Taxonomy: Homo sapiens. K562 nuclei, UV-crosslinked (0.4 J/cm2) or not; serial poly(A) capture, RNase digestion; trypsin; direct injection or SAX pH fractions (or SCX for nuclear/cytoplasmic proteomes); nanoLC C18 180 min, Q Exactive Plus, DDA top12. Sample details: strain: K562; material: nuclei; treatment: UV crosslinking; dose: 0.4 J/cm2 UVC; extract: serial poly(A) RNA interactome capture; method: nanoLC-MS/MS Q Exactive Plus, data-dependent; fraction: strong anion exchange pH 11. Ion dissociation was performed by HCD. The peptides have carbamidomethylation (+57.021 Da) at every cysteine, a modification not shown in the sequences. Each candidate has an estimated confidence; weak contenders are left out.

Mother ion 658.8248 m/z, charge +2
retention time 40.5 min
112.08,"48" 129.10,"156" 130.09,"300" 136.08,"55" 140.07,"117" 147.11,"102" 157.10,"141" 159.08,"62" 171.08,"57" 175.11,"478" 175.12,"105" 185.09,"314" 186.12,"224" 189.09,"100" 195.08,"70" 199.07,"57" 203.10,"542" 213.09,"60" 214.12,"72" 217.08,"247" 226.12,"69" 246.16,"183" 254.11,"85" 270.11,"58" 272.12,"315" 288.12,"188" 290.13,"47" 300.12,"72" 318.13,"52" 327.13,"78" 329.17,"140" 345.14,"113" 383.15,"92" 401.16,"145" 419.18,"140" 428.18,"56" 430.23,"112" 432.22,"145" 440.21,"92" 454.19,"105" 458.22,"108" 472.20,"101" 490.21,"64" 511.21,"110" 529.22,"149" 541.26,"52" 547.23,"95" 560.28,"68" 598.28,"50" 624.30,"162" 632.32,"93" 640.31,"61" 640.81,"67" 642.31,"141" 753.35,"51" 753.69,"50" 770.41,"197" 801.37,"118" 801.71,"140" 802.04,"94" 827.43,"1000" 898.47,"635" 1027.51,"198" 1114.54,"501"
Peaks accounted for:
ion	m/z
internal TS-H2O	171.08
a2	175.11
y1	175.12
b2-H2O	185.09
internal TS	189.09
internal SE-H2O	199.07
b2	203.10
internal SE	217.08
internal PQ	226.12
y2	246.16
internal SEA-H2O	270.11
b3-H2O	272.12
internal SEA	288.12
b3	290.13
internal TSE-H2O	300.12
internal TSE	318.13
y6^2+	329.17
internal SEAG	345.14
b4-H2O	401.16
b4	419.18
y4	432.22
b5-H2O	472.20
b5	490.21
b6-H2O	529.22
b6	547.23
y5	560.28
y6-NH3	640.31
b7-H2O	642.31
y7	770.41
y8	827.43
y9	898.47
y10	1027.51
y11	1114.54
Possible identities:
1. TTSEAGLPQGEAR - 0.99
Theoretical neutral mass: 1315.6368 Da
Precursor error: -1.3 ppm
Backbone bonds with an ion: 10 of 12
Species: Homo sapiens
Measured neutral mass: 1315.635 Da